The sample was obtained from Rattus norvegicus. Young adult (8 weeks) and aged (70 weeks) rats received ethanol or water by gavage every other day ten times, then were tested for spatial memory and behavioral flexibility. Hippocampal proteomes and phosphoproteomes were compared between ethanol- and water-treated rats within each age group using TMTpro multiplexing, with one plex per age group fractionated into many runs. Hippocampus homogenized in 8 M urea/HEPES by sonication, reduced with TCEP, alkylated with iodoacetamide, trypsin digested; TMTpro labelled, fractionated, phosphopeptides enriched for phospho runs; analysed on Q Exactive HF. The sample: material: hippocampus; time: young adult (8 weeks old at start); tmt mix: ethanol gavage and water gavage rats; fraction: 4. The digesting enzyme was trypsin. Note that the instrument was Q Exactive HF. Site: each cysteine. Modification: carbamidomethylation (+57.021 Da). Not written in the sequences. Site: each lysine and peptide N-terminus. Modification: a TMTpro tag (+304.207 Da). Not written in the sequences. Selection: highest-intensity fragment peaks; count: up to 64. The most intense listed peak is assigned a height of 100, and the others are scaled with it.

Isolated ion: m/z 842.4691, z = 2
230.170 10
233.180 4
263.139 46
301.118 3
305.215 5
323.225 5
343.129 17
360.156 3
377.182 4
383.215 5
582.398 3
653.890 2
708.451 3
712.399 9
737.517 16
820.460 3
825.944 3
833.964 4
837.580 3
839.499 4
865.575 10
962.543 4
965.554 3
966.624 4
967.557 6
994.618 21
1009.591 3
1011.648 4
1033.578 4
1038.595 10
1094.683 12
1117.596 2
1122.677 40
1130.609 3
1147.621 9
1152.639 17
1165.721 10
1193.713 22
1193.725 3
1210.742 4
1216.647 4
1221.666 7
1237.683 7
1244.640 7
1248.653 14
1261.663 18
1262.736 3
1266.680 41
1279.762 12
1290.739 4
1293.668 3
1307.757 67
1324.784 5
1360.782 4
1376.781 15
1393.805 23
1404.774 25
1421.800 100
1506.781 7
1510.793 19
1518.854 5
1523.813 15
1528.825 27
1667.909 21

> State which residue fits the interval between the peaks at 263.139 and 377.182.
The step is 114.043; asparagine (N) has residue mass 114.043 and matches it.

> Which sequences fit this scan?
KQEQANNPF
Estimated confidence: 0.99
Close rivals: none in contention

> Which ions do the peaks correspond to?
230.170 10 none
233.180 4 none
263.139 46 y2
301.118 3 none
305.215 5 cleaved tag
323.225 5 none
343.129 17 none
360.156 3 y3-NH3
377.182 4 y3
383.215 5 none
582.398 3 none
653.890 2 none
708.451 3 none
712.399 9 none
737.517 16 b1
820.460 3 none
825.944 3 none
833.964 4 p-NH3^2
837.580 3 a2
839.499 4 none
865.575 10 b2
962.543 4 none
965.554 3 none
966.624 4 a3
967.557 6 none
994.618 21 b3
1009.591 3 none
1011.648 4 none
1033.578 4 none
1038.595 10 none
1094.683 12 a4
1117.596 2 none
1122.677 40 b4
1130.609 3 none
1147.621 9 none
1152.639 17 none
1165.721 10 a5
1193.713 22 b5
1193.725 3 none
1210.742 4 none
1216.647 4 none
1221.666 7 none
1237.683 7 none
1244.640 7 none
1248.653 14 none
1261.663 18 none
1262.736 3 none
1266.680 41 none
1279.762 12 a6
1290.739 4 b6-NH3
1293.668 3 none
1307.757 67 b6
1324.784 5 none
1360.782 4 none
1376.781 15 none
1393.805 23 a7
1404.774 25 b7-NH3
1421.800 100 b7
1506.781 7 none
1510.793 19 none
1518.854 5 b8
1523.813 15 none
1528.825 27 none
1667.909 21 none

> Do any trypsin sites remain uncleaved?
Missed sites: 1, after K1.

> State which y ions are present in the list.
y2 and y3.

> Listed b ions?
b1, b2, b3, b4, b5, b6, b7 and b8.

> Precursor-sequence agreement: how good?
Using the theoretical m/z of 842.4691, one obtains an error of 0.0 ppm.